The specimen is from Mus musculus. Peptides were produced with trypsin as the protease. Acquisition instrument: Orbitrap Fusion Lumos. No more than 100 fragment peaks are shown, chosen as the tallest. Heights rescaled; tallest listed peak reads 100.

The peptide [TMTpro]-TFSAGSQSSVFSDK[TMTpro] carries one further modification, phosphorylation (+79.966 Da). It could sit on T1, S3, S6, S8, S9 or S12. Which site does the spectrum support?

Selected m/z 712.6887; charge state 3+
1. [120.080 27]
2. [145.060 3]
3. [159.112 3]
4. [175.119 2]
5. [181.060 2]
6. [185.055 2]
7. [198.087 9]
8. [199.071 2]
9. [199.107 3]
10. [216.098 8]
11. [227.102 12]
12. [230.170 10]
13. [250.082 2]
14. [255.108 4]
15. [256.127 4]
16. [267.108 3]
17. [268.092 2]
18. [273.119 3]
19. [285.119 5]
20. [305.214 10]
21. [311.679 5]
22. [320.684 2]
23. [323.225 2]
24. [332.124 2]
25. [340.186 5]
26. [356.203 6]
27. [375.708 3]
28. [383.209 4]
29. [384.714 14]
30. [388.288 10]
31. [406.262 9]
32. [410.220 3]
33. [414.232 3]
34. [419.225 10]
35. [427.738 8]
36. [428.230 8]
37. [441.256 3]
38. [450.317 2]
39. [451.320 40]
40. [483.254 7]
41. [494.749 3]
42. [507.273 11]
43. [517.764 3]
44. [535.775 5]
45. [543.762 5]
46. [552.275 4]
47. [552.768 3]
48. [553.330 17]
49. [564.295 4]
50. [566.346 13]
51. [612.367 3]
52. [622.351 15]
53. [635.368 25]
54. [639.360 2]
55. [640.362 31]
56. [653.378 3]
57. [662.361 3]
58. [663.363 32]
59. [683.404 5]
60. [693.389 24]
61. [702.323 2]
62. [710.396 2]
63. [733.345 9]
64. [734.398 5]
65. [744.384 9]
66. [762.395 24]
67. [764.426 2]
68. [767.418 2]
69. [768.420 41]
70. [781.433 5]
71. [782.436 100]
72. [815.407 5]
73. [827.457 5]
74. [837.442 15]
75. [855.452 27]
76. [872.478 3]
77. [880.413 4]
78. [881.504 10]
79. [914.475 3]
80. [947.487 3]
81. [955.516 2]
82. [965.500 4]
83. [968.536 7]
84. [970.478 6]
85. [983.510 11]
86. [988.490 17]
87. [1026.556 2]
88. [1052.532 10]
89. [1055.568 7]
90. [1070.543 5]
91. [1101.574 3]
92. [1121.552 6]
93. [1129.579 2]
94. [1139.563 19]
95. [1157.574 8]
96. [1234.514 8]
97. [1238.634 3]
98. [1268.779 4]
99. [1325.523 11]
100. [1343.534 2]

The location is S12: [TMTpro]-TFSAGSQSSVFS[Phospho]DK[TMTpro]. A modification at S12 accounts for y3 at 733.345, y4 at 880.413 and b9 at 1157.574, whereas one at S9 does not. Localization to S12 is in line with y3 at 733.345, b8 at 1070.543 and b9 at 1157.574; localization to S8 is not. Take y3 at 733.345, b6 at 855.452 and b7 at 983.510: this evidence fits S12 and not S6.

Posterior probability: 99%
Marked peaks:
F immonium: 120.080
int(GS): 145.060
int(SQ-H2O): 198.087
int(SQ): 216.098
int(GSQ-H2O): 255.108
int(GSQ): 273.119
intact tag: 305.214
b1: 406.262
y5-H3PO4++: 441.256
y1: 451.320
b2: 553.330
y2: 566.346
a3: 612.367
b3-H2O: 622.351
y3-H3PO4: 635.368
b3: 640.362
b4-H2O: 693.389
y3: 733.345
b5: 768.420
y4-H3PO4: 782.436
a6: 827.457
b6-H2O: 837.442
b6: 855.452
y4: 880.413
y5-H3PO4: 881.504
a7: 955.516
b7-H2O: 965.500
y6-H3PO4: 968.536
b7: 983.510
b8-H2O: 1052.532
y7-H3PO4: 1055.568
b8: 1070.543
a9: 1129.579
b9-H2O: 1139.563
b9: 1157.574
b10-H2O: 1238.634